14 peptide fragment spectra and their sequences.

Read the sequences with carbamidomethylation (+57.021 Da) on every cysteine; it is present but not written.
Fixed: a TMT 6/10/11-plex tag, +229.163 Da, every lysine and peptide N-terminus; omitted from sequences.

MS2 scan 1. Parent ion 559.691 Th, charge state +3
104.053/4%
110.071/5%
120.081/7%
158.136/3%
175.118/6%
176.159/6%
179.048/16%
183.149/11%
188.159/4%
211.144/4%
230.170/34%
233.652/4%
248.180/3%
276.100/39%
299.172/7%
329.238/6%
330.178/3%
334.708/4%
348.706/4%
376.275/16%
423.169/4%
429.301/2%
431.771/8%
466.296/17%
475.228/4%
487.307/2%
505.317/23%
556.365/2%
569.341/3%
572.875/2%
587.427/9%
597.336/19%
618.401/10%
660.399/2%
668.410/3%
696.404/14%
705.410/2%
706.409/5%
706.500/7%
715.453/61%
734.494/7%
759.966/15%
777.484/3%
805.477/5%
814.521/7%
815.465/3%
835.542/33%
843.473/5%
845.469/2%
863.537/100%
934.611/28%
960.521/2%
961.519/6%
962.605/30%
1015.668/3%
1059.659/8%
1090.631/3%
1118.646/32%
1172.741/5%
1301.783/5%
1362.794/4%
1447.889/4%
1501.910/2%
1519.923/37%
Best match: KFEVPIEK
Probability: 0.99
Backbone bonds with an ion: 7 of 7; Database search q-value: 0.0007; From protein: DNA topoisomerase I (NEMVEDRAFT_v1g122680, A7SLG4); Protein's organism: Nematostella vectensis; Stretches of unproven order: none
Marked peaks:
376.275 → y1
505.317 → y2
618.401 → y3
715.453 → y4
814.521 → y5
1090.631 → y7
587.427 → b1
734.494 → b2
863.537 → b3
962.605 → b4
1059.659 → b5
1172.741 → b6
1301.783 → b7
487.307 → y2-H2O
706.500 → a2
835.542 → a3
934.611 → a4
183.149 → int. PI-CO
211.144 → int. PI
120.081 → F immonium
230.170 → tag ion

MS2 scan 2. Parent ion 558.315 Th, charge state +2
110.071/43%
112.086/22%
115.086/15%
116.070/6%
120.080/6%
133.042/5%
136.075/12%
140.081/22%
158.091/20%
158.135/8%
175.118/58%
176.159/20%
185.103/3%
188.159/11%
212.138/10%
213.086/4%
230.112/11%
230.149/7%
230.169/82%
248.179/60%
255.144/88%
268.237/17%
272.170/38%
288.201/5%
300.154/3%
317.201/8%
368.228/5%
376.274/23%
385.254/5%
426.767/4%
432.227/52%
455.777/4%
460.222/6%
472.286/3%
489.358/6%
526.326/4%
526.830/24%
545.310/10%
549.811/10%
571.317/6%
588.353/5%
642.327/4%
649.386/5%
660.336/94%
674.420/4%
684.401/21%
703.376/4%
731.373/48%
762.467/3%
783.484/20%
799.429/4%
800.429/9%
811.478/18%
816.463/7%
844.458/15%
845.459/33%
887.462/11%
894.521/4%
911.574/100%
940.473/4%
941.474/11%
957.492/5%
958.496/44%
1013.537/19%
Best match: SDIDALPR
Probability: 0.99
Backbone bonds with an ion: 7 of 7; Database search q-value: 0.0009; From protein: VWFA domain-containing protein (NEMVEDRAFT_v1g207953, A7S7E3); Protein's organism: Nematostella vectensis; Stretches of unproven order: none
Marked peaks:
175.118 → y1
272.170 → y2
385.254 → y3
571.317 → y5
684.401 → y6
799.429 → y7
317.201 → b1
432.227 → b2
545.310 → b3
660.336 → b4
731.373 → b5
844.458 → b6
158.091 → y1-NH3
255.144 → y2-NH3
368.228 → y3-NH3
642.327 → b4-H2O
703.376 → a5
816.463 → a6
300.154 → int. IDA
112.086 → R-NH3 immonium
230.169 → tag ion

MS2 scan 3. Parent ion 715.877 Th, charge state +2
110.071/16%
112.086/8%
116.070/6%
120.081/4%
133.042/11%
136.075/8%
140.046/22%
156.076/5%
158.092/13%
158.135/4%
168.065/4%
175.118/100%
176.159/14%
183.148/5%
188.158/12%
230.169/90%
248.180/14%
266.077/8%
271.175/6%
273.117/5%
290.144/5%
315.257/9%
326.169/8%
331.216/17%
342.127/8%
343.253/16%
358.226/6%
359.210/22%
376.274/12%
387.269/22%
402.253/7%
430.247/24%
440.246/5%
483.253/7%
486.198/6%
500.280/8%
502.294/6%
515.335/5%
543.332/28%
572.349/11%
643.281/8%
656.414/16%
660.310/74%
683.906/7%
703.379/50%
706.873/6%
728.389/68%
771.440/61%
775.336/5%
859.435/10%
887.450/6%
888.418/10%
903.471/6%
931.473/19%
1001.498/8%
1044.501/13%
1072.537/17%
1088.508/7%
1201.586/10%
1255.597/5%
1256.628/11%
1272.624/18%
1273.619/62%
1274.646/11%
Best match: EAIIDCPLDR
Probability: 0.99
Backbone bonds with an ion: 8 of 9; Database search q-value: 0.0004; From protein: Deoxyribonuclease TATDN1 (NEMVEDRAFT_v1g207596, A7S6K3); Protein's organism: Nematostella vectensis; Stretches of unproven order: P7-L8
Marked peaks:
175.118 → y1
290.144 → y2
500.280 → y4
660.310 → y5
775.336 → y6
888.418 → y7
1001.498 → y8
1072.537 → y9
359.210 → b1
430.247 → b2
543.332 → b3
656.414 → b4
771.440 → b5
931.473 → b6
1256.628 → b9
158.092 → y1-NH3
273.117 → y2-NH3
483.253 → y4-NH3
643.281 → y5-NH3
331.216 → a1
402.253 → a2
515.335 → a3
903.471 → a6
706.873 → prec-H2O 2+
326.169 → int. PLD
486.198 → int. IDCP
112.086 → R-NH3 immonium
133.042 → C(cam) immonium
230.169 → tag ion

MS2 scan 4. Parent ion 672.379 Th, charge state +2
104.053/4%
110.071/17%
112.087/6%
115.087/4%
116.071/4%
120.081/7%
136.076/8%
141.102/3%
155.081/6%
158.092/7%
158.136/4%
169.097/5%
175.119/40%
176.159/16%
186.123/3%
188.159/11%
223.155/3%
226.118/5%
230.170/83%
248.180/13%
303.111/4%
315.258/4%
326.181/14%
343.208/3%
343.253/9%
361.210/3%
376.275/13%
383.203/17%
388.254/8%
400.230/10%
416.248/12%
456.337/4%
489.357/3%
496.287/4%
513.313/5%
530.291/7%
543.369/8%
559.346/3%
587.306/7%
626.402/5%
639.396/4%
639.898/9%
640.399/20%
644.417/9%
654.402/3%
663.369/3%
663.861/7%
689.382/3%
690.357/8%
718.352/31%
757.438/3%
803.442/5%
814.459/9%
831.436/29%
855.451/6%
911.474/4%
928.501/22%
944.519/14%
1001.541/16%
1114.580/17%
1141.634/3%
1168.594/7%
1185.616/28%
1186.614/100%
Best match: WNGMILGPAR
Probability: 0.99
Backbone bonds with an ion: 8 of 9; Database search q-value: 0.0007; From protein: UBC core domain-containing protein (NEMVEDRAFT_v1g195236, A7T0T9); Protein's organism: Nematostella vectensis; Stretches of unproven order: P8-A9
Marked peaks:
175.119 → y1
343.208 → y3
400.230 → y4
513.313 → y5
626.402 → y6
757.438 → y7
814.459 → y8
928.501 → y9
416.248 → b1
530.291 → b2
587.306 → b3
718.352 → b4
831.436 → b5
944.519 → b6
1001.541 → b7
158.092 → y1-NH3
326.181 → y3-NH3
383.203 → y4-NH3
496.287 → y5-NH3
911.474 → y9-NH3
388.254 → a1
690.357 → a4
803.442 → a5
663.369 → prec-H2O 2+
663.861 → prec-NH3 2+
226.118 → int. GPA
303.111 → int. NGM
104.053 → M immonium
112.087 → R-NH3 immonium
230.170 → tag ion

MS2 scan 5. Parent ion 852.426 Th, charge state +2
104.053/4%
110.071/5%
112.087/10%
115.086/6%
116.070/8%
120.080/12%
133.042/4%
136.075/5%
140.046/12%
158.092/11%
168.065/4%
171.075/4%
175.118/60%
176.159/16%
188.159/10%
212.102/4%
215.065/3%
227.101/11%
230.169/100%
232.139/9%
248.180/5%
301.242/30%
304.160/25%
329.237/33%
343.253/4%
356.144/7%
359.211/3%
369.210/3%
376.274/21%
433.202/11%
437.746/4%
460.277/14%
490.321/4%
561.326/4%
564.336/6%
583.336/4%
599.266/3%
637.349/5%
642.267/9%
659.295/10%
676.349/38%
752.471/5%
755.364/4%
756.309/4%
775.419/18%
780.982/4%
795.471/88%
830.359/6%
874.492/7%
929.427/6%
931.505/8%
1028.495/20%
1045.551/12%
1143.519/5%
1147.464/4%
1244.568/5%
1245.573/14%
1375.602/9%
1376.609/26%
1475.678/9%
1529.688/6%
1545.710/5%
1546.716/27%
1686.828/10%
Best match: VMTDVVGNPEEER
Probability: 0.99
Backbone bonds with an ion: 11 of 12; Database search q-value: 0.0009; Stretches of unproven order: P9-E10
Marked peaks:
175.118 → y1
304.160 → y2
433.202 → y3
659.295 → y5
830.359 → y7
929.427 → y8
1028.495 → y9
1143.519 → y10
1244.568 → y11
1375.602 → y12
329.237 → b1
460.277 → b2
561.326 → b3
676.349 → b4
775.419 → b5
874.492 → b6
931.505 → b7
1045.551 → b8
158.092 → y1-NH3
642.267 → y5-NH3
756.309 → y6-NH3
301.242 → a1
212.102 → int. NP
227.101 → int. PE
356.144 → int. PEE
104.053 → M immonium
112.087 → R-NH3 immonium
230.169 → tag ion

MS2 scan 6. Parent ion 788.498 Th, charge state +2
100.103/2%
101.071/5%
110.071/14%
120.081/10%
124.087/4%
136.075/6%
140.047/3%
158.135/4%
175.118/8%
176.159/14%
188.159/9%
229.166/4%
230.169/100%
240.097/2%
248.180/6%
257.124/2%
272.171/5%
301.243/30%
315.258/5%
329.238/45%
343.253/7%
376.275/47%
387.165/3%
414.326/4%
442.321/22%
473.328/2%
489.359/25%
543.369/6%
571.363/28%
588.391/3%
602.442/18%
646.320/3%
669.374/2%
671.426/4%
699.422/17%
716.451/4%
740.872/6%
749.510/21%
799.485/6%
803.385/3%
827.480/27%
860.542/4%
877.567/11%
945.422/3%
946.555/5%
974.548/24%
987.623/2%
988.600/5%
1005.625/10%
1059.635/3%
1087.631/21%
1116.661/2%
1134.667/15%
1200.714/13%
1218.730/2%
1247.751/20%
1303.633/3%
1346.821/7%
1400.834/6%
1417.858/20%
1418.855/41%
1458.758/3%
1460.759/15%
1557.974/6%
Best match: VLEQQFLLK
Probability: 0.99
Backbone bonds with an ion: 8 of 8; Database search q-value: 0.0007; From protein: Very long-chain specific acyl-CoA dehydrogenase, mitochondrial (NEMVEDRAFT_v1g226991, A7SA87); Protein's organism: Nematostella vectensis; Stretches of unproven order: none
Marked peaks:
376.275 → y1
489.359 → y2
602.442 → y3
749.510 → y4
877.567 → y5
1005.625 → y6
1134.667 → y7
1247.751 → y8
329.238 → b1
442.321 → b2
571.363 → b3
699.422 → b4
827.480 → b5
974.548 → b6
1087.631 → b7
1200.714 → b8
860.542 → y5-NH3
988.600 → y6-NH3
1116.661 → y7-H2O
301.243 → a1
414.326 → a2
543.369 → a3
671.426 → a4
799.485 → a5
946.555 → a6
1059.635 → a7
257.124 → int. QQ
101.071 → Q immonium
120.081 → F immonium
230.169 → tag ion

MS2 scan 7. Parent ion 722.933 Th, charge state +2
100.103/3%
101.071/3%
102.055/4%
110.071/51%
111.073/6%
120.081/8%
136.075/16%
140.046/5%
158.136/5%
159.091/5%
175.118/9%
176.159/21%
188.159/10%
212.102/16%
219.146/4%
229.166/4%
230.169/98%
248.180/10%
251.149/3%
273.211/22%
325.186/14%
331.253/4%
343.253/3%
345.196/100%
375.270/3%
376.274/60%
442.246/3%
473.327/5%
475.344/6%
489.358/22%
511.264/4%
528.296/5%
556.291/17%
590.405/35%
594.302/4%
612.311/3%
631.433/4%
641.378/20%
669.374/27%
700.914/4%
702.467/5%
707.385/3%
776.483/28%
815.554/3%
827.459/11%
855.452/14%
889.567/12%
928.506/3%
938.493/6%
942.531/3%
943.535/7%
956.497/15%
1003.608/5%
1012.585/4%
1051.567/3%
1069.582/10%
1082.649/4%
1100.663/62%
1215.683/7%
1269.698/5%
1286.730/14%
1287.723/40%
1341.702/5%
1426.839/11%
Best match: DPNLWTIK
Probability: 0.99
Backbone bonds with an ion: 7 of 7; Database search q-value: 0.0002; From protein: Transcription elongation factor SPT5 (NEMVEDRAFT_v1g101069, A7S1M2); Protein's organism: Nematostella vectensis; Stretches of unproven order: none
Marked peaks:
376.274 → y1
489.358 → y2
590.405 → y3
776.483 → y4
889.567 → y5
1003.608 → y6
1100.663 → y7
345.196 → b1
442.246 → b2
556.291 → b3
669.374 → b4
855.452 → b5
956.497 → b6
1069.582 → b7
1082.649 → y7-H2O
938.493 → b6-H2O
1051.567 → b7-H2O
528.296 → a3
641.378 → a4
827.459 → a5
928.506 → a6
212.102 → int. PN
325.186 → int. PNL
511.264 → int. PNLW
612.311 → int. PNLWT
159.091 → W immonium
230.169 → tag ion

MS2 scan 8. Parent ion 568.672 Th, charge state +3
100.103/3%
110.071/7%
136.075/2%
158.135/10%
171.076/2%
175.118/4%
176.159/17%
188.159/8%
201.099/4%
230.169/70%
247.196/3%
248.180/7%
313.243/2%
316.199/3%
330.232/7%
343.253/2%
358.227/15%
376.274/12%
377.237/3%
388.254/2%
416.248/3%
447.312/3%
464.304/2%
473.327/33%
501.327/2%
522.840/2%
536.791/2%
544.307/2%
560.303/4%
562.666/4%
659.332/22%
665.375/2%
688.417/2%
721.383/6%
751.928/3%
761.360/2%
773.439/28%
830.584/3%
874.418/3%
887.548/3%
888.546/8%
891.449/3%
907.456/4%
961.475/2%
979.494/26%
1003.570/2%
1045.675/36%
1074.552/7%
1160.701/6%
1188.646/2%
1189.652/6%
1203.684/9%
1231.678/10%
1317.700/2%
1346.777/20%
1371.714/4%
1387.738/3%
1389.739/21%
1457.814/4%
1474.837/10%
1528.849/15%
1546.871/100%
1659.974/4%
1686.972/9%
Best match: QWDTNKPK
Probability: 0.99
Backbone bonds with an ion: 6 of 7; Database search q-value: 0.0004; From protein: Spermatogenesis-associated protein 20-like TRX domain-containing protein (NEMVEDRAFT_v1g171824, A7SLB5); Protein's organism: Nematostella vectensis; Stretches of unproven order: T4-N5
Marked peaks:
376.274 → y1
473.327 → y2
830.584 → y3
1045.675 → y5
1160.701 → y6
1346.777 → y7
358.227 → b1
544.307 → b2
659.332 → b3
874.418 → b5
1231.678 → b6
464.304 → y4-NH3 2+
665.375 → y7-NH3 2+
330.232 → a1
1203.684 → a6
562.666 → prec-H2O 3+
230.169 → tag ion

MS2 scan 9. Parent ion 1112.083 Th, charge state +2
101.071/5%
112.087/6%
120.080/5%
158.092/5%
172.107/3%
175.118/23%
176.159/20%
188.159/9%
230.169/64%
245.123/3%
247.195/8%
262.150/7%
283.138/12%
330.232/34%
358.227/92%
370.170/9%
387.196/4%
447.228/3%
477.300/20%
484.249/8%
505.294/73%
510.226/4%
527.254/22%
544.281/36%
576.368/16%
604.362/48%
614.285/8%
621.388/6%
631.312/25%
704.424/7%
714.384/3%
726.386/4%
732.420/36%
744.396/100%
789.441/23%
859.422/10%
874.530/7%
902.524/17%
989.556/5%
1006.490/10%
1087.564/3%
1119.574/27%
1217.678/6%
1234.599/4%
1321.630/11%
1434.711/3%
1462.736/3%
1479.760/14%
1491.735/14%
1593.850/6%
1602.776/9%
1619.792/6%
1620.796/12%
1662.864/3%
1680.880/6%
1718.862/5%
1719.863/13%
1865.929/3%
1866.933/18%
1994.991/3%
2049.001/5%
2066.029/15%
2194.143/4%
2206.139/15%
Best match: QFVQGLSDIFDISPGQSR
Probability: 0.99
Backbone bonds with an ion: 16 of 17; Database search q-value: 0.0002; Stretches of unproven order: G15-Q16
Marked peaks:
175.118 → y1
262.150 → y2
447.228 → y4
544.281 → y5
631.312 → y6
744.396 → y7
859.422 → y8
1006.490 → y9
1119.574 → y10
1234.599 → y11
1321.630 → y12
1434.711 → y13
1491.735 → y14
1619.792 → y15
1718.862 → y16
1865.929 → y17
358.227 → b1
505.294 → b2
604.362 → b3
732.420 → b4
789.441 → b5
902.524 → b6
989.556 → b7
1479.760 → b11
158.092 → y1-NH3
245.123 → y2-NH3
527.254 → y5-NH3
614.285 → y6-NH3
726.386 → y7-H2O
1602.776 → y15-NH3
1087.564 → b8-NH3
1462.736 → b11-NH3
330.232 → a1
477.300 → a2
576.368 → a3
704.424 → a4
874.530 → a6
283.138 → int. PGQ
370.170 → int. SPGQ
101.071 → Q immonium
112.087 → R-NH3 immonium
120.080 → F immonium
230.169 → tag ion

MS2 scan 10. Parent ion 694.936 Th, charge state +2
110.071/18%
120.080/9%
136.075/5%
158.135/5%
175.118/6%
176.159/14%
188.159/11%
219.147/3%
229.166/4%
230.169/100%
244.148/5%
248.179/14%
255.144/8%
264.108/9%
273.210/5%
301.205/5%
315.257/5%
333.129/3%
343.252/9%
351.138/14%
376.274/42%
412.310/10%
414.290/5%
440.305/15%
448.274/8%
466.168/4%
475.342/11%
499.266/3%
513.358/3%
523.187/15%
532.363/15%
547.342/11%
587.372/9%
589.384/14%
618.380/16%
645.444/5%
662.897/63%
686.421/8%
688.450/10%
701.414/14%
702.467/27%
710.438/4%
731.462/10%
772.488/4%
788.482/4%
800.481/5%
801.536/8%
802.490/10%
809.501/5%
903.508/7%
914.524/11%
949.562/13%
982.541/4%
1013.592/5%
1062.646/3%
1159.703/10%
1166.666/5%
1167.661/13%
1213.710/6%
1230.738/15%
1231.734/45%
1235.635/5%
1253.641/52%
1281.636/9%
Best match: PIFNVNVK
Probability: 0.99
Backbone bonds with an ion: 7 of 7; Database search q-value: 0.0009; From protein: Ubiquitin carboxyl-terminal hydrolase (NEMVEDRAFT_v1g189407, A7SFZ8); Protein's organism: Nematostella vectensis; Stretches of unproven order: none
Marked peaks:
376.274 → y1
475.342 → y2
589.384 → y3
688.450 → y4
802.490 → y5
949.562 → y6
1062.646 → y7
440.305 → b2
587.372 → b3
701.414 → b4
800.481 → b5
914.524 → b6
1013.592 → b7
412.310 → a2
772.488 → a5
686.421 → prec-NH3 2+
120.080 → F immonium
230.169 → tag ion

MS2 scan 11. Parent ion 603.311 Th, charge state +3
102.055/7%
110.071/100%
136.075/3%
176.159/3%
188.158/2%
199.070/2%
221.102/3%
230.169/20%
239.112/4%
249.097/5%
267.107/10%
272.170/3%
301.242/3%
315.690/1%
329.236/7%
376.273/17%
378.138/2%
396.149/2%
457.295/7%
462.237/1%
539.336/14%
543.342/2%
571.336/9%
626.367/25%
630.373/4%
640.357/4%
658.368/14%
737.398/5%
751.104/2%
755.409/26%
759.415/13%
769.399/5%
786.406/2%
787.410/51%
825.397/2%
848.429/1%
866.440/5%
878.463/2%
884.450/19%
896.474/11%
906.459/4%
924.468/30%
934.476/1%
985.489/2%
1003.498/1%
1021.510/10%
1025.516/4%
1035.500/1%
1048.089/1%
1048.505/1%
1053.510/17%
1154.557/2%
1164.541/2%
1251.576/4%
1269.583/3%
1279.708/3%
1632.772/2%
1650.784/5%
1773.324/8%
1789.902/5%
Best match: VQNSEHEESYK
Probability: 0.99
Backbone bonds with an ion: 10 of 10; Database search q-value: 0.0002; From protein: Coiled-coil domain-containing protein 22 homolog (v1g180167, A7RNG8); Protein's organism: Nematostella vectensis; Stretches of unproven order: none
Marked peaks:
376.273 → y1
539.336 → y2
626.367 → y3
755.409 → y4
884.450 → y5
1021.510 → y6
329.236 → b1
457.295 → b2
571.336 → b3
658.368 → b4
787.410 → b5
924.468 → b6
1053.510 → b7
1269.583 → b9
737.398 → y4-H2O
866.440 → y5-H2O
1003.498 → y6-H2O
640.357 → b4-H2O
769.399 → b5-H2O
906.459 → b6-H2O
1035.500 → b7-H2O
1164.541 → b8-H2O
1251.576 → b9-H2O
301.242 → a1
543.342 → a3
630.373 → a4
759.415 → a5
896.474 → a6
1025.516 → a7
239.112 → int. EH-CO
249.097 → int. EH-H2O
267.107 → int. EH
378.138 → int. EHE-H2O
396.149 → int. EHE
102.055 → E immonium
110.071 → H immonium
136.075 → Y immonium
230.169 → tag ion

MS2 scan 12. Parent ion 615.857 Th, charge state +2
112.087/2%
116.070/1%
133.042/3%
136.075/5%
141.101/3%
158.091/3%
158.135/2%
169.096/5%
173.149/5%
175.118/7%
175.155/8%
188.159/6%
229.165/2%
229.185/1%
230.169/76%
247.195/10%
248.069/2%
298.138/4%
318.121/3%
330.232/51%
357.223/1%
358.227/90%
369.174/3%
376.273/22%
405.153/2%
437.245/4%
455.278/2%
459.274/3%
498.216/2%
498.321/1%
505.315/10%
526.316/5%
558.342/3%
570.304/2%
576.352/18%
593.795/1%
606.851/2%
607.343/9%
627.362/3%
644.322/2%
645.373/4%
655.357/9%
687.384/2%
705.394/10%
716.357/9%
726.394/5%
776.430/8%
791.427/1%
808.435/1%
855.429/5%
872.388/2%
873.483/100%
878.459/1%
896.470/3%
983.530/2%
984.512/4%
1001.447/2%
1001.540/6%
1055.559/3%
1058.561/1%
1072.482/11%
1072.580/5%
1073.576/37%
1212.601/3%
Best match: QPAEAEK
Probability: 0.99
Backbone bonds with an ion: 6 of 6; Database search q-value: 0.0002; From protein: Band 7 domain-containing protein (NEMVEDRAFT_v1g160746, A7RMZ4); Protein's organism: Nematostella vectensis; Stretches of unproven order: none
Marked peaks:
376.273 → y1
505.315 → y2
576.352 → y3
705.394 → y4
776.430 → y5
873.483 → y6
437.245 → y6 2+
358.227 → b1
455.278 → b2
526.316 → b3
655.357 → b4
726.394 → b5
855.429 → b6
558.342 → y3-H2O
687.384 → y4-H2O
330.232 → a1
498.321 → a3
627.362 → a4
606.851 → prec-H2O 2+
607.343 → prec-NH3 2+
141.101 → int. PA-CO
169.096 → int. PA
298.138 → int. PAE
369.174 → int. PAEA
498.216 → int. PAEAE
230.169 → tag ion

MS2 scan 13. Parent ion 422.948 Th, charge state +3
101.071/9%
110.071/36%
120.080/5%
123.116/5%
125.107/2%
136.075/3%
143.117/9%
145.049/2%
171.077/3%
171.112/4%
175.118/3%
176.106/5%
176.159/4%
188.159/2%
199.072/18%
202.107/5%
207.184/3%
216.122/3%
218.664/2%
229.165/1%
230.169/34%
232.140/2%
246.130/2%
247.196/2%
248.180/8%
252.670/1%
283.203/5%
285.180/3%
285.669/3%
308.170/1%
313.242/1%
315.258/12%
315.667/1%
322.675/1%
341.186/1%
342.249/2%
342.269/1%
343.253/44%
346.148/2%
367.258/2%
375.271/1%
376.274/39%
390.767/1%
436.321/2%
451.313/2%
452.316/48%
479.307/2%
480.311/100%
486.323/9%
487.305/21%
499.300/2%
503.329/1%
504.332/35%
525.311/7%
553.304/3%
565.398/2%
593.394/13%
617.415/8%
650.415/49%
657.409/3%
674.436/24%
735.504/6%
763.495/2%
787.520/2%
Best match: IHLGLQK
Probability: 0.99
Backbone bonds with an ion: 6 of 6; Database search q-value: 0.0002; From protein: GDP-mannose 4,6-dehydratase (NEMVEDRAFT_v1g248392, A7T0R9); Protein's organism: Nematostella vectensis; Stretches of unproven order: none
Marked peaks:
376.274 → y1
504.332 → y2
252.670 → y2 2+
617.415 → y3
674.436 → y4
787.520 → y5
343.253 → b1
480.311 → b2
593.394 → b3
650.415 → b4
763.495 → b5
486.323 → y2-H2O
487.305 → y2-NH3
657.409 → y4-NH3
315.258 → a1
452.316 → a2
565.398 → a3
735.504 → a5
143.117 → int. LG-CO
171.112 → int. LG
308.170 → int. HLG
101.071 → Q immonium
110.071 → H immonium
230.169 → tag ion

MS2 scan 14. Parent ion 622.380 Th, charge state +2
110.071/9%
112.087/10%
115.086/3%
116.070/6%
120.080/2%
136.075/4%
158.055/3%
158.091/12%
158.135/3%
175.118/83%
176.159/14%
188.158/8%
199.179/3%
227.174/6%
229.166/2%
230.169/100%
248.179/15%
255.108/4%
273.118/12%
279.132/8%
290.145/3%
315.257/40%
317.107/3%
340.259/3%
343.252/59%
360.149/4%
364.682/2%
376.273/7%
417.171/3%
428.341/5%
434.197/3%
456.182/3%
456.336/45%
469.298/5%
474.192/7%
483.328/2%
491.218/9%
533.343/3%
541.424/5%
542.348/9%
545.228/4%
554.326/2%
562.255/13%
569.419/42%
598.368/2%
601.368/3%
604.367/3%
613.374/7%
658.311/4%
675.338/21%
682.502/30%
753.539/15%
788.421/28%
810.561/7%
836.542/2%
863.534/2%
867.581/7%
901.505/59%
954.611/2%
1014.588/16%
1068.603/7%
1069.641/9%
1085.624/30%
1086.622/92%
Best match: IIILAGGSDR
Probability: 0.99
Backbone bonds with an ion: 9 of 9; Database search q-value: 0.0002; From protein: Uncharacterized protein (NEMVEDRAFT_v1g231809, A7RHG1); Protein's organism: Nematostella vectensis; Stretches of unproven order: none
Marked peaks:
175.118 → y1
290.145 → y2
434.197 → y4
491.218 → y5
562.255 → y6
675.338 → y7
788.421 → y8
901.505 → y9
343.252 → b1
456.336 → b2
569.419 → b3
682.502 → b4
753.539 → b5
810.561 → b6
867.581 → b7
954.611 → b8
1069.641 → b9
158.091 → y1-NH3
273.118 → y2-NH3
360.149 → y3-NH3
417.171 → y4-NH3
474.192 → y5-NH3
545.228 → y6-NH3
658.311 → y7-NH3
315.257 → a1
428.341 → a2
541.424 → a3
613.374 → prec-H2O 2+
199.179 → int. II-CO
227.174 → int. II
317.107 → int. GGSD
340.259 → int. IIL
112.087 → R-NH3 immonium
230.169 → tag ion

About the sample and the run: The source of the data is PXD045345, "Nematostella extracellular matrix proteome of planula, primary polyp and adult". This one is from Nematostella vectensis. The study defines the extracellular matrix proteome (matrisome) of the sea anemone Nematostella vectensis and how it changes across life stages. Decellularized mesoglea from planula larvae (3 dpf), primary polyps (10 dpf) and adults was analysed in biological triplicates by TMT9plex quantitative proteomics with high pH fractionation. The proteins were cleaved with trypsin. Analysis was carried out on Q Exactive.